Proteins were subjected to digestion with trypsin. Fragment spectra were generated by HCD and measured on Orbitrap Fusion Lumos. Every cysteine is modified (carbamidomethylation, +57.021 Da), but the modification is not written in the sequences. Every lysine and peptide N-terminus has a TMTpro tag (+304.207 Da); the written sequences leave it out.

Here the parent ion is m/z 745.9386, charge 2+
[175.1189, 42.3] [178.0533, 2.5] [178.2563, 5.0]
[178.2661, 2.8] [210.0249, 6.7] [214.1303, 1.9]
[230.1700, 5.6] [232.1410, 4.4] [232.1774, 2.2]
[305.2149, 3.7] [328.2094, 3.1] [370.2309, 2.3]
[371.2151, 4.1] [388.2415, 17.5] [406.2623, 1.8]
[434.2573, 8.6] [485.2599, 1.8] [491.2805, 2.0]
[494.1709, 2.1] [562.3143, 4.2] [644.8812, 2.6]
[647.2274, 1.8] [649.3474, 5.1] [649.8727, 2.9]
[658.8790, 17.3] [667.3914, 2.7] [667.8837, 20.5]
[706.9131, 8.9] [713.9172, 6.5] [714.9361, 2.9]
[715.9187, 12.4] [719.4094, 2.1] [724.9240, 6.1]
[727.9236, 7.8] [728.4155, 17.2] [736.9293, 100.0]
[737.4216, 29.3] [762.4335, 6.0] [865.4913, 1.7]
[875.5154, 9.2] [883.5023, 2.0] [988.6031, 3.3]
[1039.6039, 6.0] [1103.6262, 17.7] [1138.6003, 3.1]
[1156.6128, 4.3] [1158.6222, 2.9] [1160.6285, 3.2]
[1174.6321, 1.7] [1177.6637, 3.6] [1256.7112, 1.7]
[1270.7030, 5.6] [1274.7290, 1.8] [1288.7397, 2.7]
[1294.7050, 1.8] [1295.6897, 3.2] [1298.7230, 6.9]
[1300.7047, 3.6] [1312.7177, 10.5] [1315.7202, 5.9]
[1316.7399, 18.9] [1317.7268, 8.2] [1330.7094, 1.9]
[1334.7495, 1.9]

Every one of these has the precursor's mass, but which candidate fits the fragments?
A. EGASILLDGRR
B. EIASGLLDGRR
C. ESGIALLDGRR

EGASILLDGRR, candidate A.

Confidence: confident
What each peak is: 175.12 y1, 214.13 internal GR, 305.21 tag ion, 370.23 y3-H2O, 371.22 y3-NH3, 388.24 y3, 406.26 a1, 434.26 b1, 485.26 y4-H2O, 491.28 b2, 562.31 b3, 649.35 b4, 649.87 b10-H2O++, 658.88 b10++, 736.93 precursor-H2O++, 737.42 precursor-NH3++, 762.43 b5, 875.52 b6, 988.60 b7, 1039.60 y10-H2O, 1103.63 b8, 1316.74 b10